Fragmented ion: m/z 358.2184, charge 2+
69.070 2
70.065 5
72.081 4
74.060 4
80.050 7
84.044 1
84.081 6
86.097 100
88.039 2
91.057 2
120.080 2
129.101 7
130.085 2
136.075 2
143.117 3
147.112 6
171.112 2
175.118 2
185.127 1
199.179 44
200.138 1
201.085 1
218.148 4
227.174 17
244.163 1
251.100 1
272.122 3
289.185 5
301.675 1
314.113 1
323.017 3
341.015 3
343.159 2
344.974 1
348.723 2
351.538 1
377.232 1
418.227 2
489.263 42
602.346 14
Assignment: ILAEAAK
Confidence: very high, 99%
Modifications: none
Elemental formula: C32H58N8O10
Theoretical neutral mass: 714.4276 Da
Precursor error: -7.5 ppm
Matched intensity: 83%
Bond coverage: 6 of 6
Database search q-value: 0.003
Protein: DNA repair protein RAD51 homolog 1 (RAD51, Q06609)
Residues: 74-80
Measured neutral mass: 714.422 Da
Order taken from the database: none
Ion assignments:
69.070 2 unknown
70.065 5 unknown
72.081 4 unknown
74.060 4 unknown
80.050 7 unknown
84.044 1 imm E-H2O
84.081 6 imm K-NH3
86.097 100 imm L/I
88.039 2 unknown
91.057 2 unknown
120.080 2 unknown
129.101 7 y_1-H2O
130.085 2 y_1-NH3
136.075 2 unknown
143.117 3 unknown
147.112 6 y_1
171.112 2 unknown
175.118 2 unknown
185.127 1 int LA
199.179 44 a_2
200.138 1 y_2-H2O
201.085 1 int AE
218.148 4 y_2
227.174 17 b_2
244.163 1 unknown
251.100 1 unknown
272.122 3 int AEA
289.185 5 y_3
301.675 1 y_6++
314.113 1 unknown
323.017 3 unknown
341.015 3 unknown
343.159 2 int AEAA
344.974 1 unknown
348.723 2 unknown
351.538 1 unknown
377.232 1 unknown
418.227 2 y_4
489.263 42 y_5
602.346 14 y_6

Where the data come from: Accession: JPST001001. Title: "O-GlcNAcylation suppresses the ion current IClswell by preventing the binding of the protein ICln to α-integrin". The analysed material came from Homo sapiens. enzyme=trypsin. These spectra were measured on Q Exactive.